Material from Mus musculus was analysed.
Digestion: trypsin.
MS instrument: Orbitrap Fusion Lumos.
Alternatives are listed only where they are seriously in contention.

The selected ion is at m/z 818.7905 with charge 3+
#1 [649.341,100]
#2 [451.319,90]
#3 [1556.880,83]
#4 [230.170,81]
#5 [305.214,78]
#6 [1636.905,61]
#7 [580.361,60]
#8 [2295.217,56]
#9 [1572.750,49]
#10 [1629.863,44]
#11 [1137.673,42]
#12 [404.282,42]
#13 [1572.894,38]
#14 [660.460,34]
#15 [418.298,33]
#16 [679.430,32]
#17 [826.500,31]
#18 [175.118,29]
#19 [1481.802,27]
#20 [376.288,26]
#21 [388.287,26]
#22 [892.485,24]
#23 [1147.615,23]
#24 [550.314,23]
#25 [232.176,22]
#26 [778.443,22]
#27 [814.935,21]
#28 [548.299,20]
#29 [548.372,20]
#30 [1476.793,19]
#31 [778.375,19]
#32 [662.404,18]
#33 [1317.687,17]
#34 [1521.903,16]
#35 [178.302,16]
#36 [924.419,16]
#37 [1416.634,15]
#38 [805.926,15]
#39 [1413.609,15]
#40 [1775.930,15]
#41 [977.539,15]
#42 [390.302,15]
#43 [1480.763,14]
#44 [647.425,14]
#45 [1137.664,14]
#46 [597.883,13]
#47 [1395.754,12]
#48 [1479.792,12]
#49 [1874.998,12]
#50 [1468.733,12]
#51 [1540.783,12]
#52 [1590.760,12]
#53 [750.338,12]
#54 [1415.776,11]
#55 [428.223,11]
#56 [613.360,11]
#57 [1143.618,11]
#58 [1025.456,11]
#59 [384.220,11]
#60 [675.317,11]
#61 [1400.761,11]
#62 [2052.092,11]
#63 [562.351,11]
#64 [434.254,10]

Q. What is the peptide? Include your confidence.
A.
1) [TMTpro]-VGK[TMTpro]EDSSSTEFVEK[TMTpro], probability 99%

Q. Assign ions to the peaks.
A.
- cleaved tag, 305.214
- a_1, 376.288
- b_1, 404.282
- y_1, 451.319
- y_2-18, 562.351
- y_2, 580.361
- y_3-17, 662.404
- y_3, 679.430
- b_10-18(2+), 805.926
- b_10(2+), 814.935
- y_4, 826.500
- b_5, 1137.673
- y_7, 1143.618
- y_9, 1317.687
- b_9-18, 1481.802
- b_11, 1775.930
- b_12, 1874.998